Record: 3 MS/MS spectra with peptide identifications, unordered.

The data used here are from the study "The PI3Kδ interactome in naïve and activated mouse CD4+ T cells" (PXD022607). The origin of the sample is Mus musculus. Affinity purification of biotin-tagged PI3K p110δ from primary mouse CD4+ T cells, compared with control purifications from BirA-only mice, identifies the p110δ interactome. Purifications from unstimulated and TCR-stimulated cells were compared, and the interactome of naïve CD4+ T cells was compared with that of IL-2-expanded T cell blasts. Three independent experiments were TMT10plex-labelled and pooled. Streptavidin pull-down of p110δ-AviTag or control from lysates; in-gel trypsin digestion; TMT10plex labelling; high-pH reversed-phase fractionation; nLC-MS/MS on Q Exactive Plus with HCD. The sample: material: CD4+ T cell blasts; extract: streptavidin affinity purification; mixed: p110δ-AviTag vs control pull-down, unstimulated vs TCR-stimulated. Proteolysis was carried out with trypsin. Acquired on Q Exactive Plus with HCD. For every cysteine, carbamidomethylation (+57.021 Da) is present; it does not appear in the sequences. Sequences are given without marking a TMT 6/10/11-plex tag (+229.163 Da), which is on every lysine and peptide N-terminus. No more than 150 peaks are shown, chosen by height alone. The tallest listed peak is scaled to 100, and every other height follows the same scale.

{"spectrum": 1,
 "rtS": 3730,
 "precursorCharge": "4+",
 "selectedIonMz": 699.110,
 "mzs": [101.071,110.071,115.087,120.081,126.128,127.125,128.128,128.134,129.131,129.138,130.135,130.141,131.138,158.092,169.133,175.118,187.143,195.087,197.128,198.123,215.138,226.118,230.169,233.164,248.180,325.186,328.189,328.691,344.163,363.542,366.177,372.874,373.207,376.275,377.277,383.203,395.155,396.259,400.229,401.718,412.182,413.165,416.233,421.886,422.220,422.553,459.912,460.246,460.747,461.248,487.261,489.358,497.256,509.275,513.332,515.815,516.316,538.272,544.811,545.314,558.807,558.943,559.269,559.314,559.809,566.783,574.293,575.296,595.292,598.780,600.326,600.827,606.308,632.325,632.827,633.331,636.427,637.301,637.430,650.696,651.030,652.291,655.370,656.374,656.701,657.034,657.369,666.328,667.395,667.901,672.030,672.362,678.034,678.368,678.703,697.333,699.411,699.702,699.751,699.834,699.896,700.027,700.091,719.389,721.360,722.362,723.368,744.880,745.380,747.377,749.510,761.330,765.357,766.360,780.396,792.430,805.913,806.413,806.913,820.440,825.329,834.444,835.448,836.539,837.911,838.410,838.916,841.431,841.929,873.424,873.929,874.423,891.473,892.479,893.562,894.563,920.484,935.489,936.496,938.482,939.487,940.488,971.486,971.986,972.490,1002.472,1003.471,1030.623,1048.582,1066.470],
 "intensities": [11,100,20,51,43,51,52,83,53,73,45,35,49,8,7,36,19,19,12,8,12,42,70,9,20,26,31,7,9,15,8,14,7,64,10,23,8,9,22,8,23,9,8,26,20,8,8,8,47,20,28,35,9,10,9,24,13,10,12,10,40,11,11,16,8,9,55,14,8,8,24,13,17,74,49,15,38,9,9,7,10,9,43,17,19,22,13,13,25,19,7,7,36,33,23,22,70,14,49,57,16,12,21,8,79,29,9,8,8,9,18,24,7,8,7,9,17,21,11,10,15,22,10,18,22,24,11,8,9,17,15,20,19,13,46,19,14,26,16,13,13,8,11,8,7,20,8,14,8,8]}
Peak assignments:
mz,ion
175.118,y1 +R
400.229,y3 +PQ
487.261,y4 +S
574.293,y5 +S
721.360,y6 +F
834.444,y7 +L
935.489,y8 +T
1048.582,y9 +L
655.370,b4
328.189,b4++
792.430,b5 +H
920.484,b6 +Q
460.747,b6++
509.275,b7++ +P
558.807,b8++ +V
372.874,b8+++
632.325,b9++ +M[Oxidation]
421.886,b9+++
744.880,b11++ +PQ
780.396,b12++ +A
837.911,b13++ +D
558.943,b13+++
873.424,b14++ +A
158.092,y1-NH3
383.203,y3-NH3
971.486,b16-H2O++
169.133,int PV-CO
187.143,int LT-CO
197.128,int PV
198.123,int QP-CO
215.138,int LT
226.118,int QP
325.186,int QPV
344.163,int PVM[Oxidation]
412.182,int PQAD
101.071,imm Q
110.071,imm H
120.081,imm F
230.169,intact tag
126.128,reporter ion
127.125,reporter ion
128.128,reporter ion
128.134,reporter ion
129.131,reporter ion
129.138,reporter ion
130.135,reporter ion
130.141,reporter ion
131.138,reporter ion
328.691,b4++ M+1
373.207,b8+++ M+1
422.220,b9+++ M+1
422.553,b9+++ M+2
461.248,b6++ M+1
559.314,b8++ M+1
575.296,y5 M+1
632.827,b9++ M+1
633.331,b9++ M+2
656.374,b4 M+1
722.362,y6 M+1
723.368,y6 M+2
745.380,b11++ M+1
835.448,y7 M+1
838.410,b13++ M+1
838.916,b13++ M+2
873.929,b14++ M+1
874.423,b14++ M+2
936.496,y8 M+1
971.986,b16-H2O++ M+1
972.490,b16-H2O++ M+2
Sequence: RGPDHQPVM[Oxidation]PQADALTLFSSPQR, probability 99%
Taxon: Mus musculus
Order not shown by the fragments: R1-D4, P10-Q11, P21-Q22

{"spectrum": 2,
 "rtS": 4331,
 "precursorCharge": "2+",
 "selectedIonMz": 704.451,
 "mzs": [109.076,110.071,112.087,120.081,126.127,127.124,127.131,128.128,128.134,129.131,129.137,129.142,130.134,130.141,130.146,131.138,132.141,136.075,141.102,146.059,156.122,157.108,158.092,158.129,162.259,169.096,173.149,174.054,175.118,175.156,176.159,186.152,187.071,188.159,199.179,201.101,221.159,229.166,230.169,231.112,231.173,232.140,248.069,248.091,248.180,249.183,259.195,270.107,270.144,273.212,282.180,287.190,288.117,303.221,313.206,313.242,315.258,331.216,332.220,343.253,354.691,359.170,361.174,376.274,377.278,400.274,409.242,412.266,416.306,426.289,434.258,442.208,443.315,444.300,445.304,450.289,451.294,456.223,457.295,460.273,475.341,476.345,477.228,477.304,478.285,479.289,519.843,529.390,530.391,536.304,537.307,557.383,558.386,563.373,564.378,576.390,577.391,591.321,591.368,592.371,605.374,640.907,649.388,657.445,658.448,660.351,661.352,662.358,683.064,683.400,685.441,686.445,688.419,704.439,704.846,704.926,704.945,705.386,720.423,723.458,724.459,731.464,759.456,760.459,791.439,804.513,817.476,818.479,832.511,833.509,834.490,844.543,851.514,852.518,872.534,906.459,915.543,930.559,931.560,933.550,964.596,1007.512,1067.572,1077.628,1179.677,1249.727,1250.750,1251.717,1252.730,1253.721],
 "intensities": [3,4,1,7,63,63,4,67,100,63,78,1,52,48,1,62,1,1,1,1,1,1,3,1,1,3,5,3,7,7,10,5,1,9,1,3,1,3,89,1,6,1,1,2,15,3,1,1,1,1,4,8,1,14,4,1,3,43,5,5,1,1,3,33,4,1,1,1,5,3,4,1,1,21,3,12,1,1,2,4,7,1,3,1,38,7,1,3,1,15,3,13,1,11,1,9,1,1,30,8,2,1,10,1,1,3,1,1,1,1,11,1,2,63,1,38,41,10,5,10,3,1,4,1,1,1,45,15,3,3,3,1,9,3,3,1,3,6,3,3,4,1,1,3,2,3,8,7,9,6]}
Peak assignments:
mz,ion
376.274,y1 +K
475.341,y2 +V
576.390,y3 +T
723.458,y4 +F
851.514,y5 +Q
964.596,y6 +I
331.216,b1 +T
444.300,b2 +L
557.383,b3 +I
685.441,b4 +Q
832.511,b5 +F
933.550,b6 +T
834.490,y5-NH3
426.289,b2-H2O
915.543,b6-H2O
303.221,a1
416.306,a2
529.390,a3
657.445,a4
804.513,a5
120.081,imm F
230.169,intact tag
126.127,reporter ion
127.124,reporter ion
127.131,reporter ion
128.128,reporter ion
128.134,reporter ion
129.131,reporter ion
129.137,reporter ion
129.142,reporter ion
130.134,reporter ion
130.141,reporter ion
130.146,reporter ion
131.138,reporter ion
132.141,reporter ion M+1
231.173,intact tag M+1
332.220,b1 M+1
377.278,y1 M+1
445.304,b2 M+1
476.345,y2 M+1
530.391,a3 M+1
558.386,b3 M+1
577.391,y3 M+1
686.445,b4 M+1
724.459,y4 M+1
833.509,b5 M+1
852.518,y5 M+1
Sequence: TLIQFTVK, probability 99%
Taxon: Mus musculus
Order not shown by the fragments: none

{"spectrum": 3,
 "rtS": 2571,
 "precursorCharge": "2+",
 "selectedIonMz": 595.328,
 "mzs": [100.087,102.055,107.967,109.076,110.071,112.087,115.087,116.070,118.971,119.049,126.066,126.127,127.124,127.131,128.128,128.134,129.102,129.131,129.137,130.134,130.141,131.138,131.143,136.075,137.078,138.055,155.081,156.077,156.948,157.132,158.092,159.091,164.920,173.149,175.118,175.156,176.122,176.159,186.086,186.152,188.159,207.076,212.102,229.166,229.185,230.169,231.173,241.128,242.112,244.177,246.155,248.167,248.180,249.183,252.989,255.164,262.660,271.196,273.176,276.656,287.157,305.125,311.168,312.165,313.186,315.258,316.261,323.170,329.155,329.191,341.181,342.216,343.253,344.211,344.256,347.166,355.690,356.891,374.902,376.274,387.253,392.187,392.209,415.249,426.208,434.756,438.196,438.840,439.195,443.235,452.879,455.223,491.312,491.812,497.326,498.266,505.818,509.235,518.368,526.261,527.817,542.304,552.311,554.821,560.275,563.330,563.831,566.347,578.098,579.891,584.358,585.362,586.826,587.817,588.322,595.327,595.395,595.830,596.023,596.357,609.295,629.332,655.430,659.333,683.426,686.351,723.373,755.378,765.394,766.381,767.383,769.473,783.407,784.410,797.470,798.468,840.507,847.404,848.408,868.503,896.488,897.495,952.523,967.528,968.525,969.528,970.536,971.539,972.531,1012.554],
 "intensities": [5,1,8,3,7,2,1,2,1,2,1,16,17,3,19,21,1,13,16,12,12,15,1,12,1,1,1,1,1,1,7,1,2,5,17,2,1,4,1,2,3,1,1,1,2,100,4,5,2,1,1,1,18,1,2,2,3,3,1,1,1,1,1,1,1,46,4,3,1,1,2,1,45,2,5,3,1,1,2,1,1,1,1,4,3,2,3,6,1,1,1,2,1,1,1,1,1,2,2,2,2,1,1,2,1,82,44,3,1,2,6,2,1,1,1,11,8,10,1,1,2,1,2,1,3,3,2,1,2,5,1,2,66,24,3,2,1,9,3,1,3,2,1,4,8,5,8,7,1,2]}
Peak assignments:
mz,ion
175.118,y1 +R
347.166,y6++
847.404,y8 +PG
343.253,b1 +I
497.326,b3 +PG
584.358,b4 +S
683.426,b5 +V
797.470,b6 +N
868.503,b7 +A
158.092,y1-NH3
305.125,y2-NH3
329.191,y3-CH4SO
443.235,y4-CH4SO
542.304,y5-CH4SO
629.332,y6-CH4SO
686.351,y7-CH4SO
783.407,y8-CH4SO
566.347,b4-H2O
315.258,a1
655.430,a5
769.473,a6
840.507,a7
563.330,precursor-CH4SO++
595.327,precursor++
242.112,int PGS
341.181,int PGSV
455.223,int PGSVN
526.261,int PGSVNA
112.087,imm R-NH3
230.169,intact tag
126.127,reporter ion
127.124,reporter ion
127.131,reporter ion
128.128,reporter ion
128.134,reporter ion
129.131,reporter ion
129.137,reporter ion
130.134,reporter ion
130.141,reporter ion
131.138,reporter ion
131.143,reporter ion
176.122,y1 M+1
231.173,intact tag M+1
316.261,a1 M+1
344.256,b1 M+1
563.831,precursor-CH4SO++ M+1
585.362,b4 M+1
595.830,precursor++ M+1
784.410,y8-CH4SO M+1
798.468,b6 M+1
848.408,y8 M+1
Sequence: IPGSVNAM[Oxidation]R, probability 99%
Taxon: Mus musculus
Order not shown by the fragments: P2-G3